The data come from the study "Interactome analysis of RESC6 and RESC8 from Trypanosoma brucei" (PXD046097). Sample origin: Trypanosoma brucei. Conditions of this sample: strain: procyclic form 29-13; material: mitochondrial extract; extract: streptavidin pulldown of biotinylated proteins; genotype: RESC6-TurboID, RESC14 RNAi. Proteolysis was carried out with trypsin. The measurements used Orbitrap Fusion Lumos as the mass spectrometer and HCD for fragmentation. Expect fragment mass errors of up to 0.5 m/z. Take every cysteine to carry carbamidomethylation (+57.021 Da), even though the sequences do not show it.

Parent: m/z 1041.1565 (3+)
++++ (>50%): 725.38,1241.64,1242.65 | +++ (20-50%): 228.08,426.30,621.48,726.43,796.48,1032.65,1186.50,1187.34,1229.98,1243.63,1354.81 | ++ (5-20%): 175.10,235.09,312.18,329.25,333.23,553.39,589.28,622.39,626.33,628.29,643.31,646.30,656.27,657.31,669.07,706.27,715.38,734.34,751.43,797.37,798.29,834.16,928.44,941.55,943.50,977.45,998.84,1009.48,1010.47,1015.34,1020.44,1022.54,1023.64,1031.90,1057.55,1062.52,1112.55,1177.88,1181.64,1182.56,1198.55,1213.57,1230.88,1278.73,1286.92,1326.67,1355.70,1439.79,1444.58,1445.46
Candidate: SM[Oxidation]GDGSLSPTIIQSTFELPSNFAPSDNHR
How sure: 99%
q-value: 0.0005
Source protein: DUF4460 domain-containing protein (Tb09.160.1280, Q38FQ8)
Precursor neutral mass: 3120.448 Da
Peaks accounted for:
175.10 y1
235.09 b2
312.18 y2
426.30 y3
621.48 y11++
628.29 y5
646.30 b7-H2O
725.38 y6
726.43 y6 isotope
751.43 b8
796.48 y7
797.37 y7 isotope
943.50 y8
1057.55 y9
1062.52 b11
1186.50 y21++
1229.98 y22++
1241.64 y11
1242.65 y11 isotope
1354.81 y12
1355.70 y12 isotope
1444.58 y27++